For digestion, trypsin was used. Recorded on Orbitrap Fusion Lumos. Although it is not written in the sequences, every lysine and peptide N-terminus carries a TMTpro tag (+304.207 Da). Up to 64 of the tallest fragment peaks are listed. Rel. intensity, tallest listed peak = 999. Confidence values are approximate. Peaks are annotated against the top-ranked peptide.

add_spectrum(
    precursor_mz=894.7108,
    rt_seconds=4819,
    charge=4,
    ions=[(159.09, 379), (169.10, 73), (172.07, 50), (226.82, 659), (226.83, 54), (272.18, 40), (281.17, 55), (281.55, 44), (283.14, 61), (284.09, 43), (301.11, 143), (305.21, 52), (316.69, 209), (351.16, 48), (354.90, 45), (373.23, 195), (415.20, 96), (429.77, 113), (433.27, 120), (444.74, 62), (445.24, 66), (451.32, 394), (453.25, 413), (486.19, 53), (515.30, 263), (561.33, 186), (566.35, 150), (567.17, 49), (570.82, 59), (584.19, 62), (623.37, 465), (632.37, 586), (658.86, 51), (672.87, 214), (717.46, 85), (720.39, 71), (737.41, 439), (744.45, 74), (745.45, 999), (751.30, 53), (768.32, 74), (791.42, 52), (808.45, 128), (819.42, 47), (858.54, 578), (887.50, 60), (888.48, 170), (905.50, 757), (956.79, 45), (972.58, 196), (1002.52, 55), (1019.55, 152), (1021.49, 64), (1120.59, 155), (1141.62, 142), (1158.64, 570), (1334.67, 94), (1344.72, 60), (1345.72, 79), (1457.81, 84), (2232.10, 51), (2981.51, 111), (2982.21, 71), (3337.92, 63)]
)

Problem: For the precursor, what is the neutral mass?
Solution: Evaluating 4 × (m/z − 1.00728) gives 3574.814 Da.

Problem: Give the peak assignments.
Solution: 451.32 y1 +K, 566.35 y2 +D, 623.37 y3 +G, 737.41 y4 +N, 808.45 y5 +A, 905.50 y6 +P, 453.25 y6++, 1019.55 y7 +N, 1120.59 y8 +T, 2232.10 y19, 433.27 b1 +Q, 561.33 b2 +Q, 632.37 b3 +A, 745.45 b4 +L, 858.54 b5 +I, 972.58 b6 +N, 1158.64 b8 +GE, 1344.72 b9 +W, 1457.81 b10 +L, 720.39 y4-NH3, 791.42 y5-NH3, 887.50 y6-H2O, 888.48 y6-NH3, 444.74 y6-NH3++, 1002.52 y7-NH3, 1141.62 b8-NH3, 717.46 a4, 169.10 int PA, 172.07 int NG, 283.14 int NPA, 301.11 int NGE, 415.20 int WLD, 159.09 imm. W, 305.21 tag ion, 445.24 y6-NH3++ M+1, 1345.72 b9 M+1

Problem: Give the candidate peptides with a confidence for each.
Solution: QQALINGEWLDANNGEAIDVTNPANGDK [0.99]

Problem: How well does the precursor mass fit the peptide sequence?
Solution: -0.2 ppm, based on a calculated m/z of 894.7110.

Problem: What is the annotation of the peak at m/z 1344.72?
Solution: m/z 1344.72 is due to b9, that is, the first 9 residues (QQALINGEW), charge 1+.

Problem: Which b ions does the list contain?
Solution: b1, b2, b3, b4, b5, b6, b8, b9 and b10.